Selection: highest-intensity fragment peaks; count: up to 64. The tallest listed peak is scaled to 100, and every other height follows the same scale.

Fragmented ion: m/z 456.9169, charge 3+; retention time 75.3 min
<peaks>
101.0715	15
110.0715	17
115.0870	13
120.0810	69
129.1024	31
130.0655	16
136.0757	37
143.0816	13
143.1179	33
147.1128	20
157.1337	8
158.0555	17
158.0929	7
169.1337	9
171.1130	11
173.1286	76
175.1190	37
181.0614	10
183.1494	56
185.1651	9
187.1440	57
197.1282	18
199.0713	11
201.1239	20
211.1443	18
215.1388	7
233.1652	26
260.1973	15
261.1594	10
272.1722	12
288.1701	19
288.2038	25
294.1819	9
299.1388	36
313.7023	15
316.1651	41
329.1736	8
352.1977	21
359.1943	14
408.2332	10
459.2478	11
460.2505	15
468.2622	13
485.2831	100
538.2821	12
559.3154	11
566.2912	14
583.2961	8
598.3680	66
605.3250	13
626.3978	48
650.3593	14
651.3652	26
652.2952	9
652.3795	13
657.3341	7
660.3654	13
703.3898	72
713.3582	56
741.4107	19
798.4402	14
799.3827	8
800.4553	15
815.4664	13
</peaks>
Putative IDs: no confident match
Observed mass: 1367.729 Da

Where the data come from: Protein digestion was performed with trypsin. Fragmentation type: HCD.